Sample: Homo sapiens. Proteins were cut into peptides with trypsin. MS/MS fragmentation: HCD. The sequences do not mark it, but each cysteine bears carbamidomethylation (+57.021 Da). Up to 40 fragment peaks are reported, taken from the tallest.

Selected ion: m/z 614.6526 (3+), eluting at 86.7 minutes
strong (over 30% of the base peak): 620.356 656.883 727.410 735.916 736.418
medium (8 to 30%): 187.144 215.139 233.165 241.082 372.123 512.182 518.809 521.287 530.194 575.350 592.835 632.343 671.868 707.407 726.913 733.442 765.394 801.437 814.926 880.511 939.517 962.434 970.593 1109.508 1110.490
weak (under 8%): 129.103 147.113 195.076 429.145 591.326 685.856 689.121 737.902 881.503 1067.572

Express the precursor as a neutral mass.
The expression (m/z − 1.00728) × 3 evaluates to 1840.936 Da.

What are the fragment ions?
147.113 is y1 +K; 521.287 is y4 +SRM; 620.356 is y5 +V; 733.442 is y6 +I; 880.511 is y7 +F; 518.809 is y8++ +R; 575.350 is y9++ +L; 656.883 is y10++ +Y; 707.407 is y11++ +T; 735.916 is y12++ +G; 801.437 is y13++ +M; 241.082 is b2 +[-17.0265]-QE; 372.123 is b3 +M; 429.145 is b4 +G; 530.194 is b5 +T; 962.434 is b8 +YLR; 1109.508 is b9 +F; 129.103 is y1-H2O; 726.913 is y12-H2O++; 727.410 is y12-NH3++; 512.182 is b5-H2O; 736.418 is y12++ 13C

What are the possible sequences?
[-17.0265]-QEMGTYLRFIVSRMK
Certainty: 0.99
Other possibilities: none

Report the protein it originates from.
Zinc finger MYND domain-containing protein 11 (ZMYND11, Q15326), residues 156 to 170.

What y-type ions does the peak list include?
y1, y4, y5, y6, y7, y8, y9, y10, y11, y12 and y13.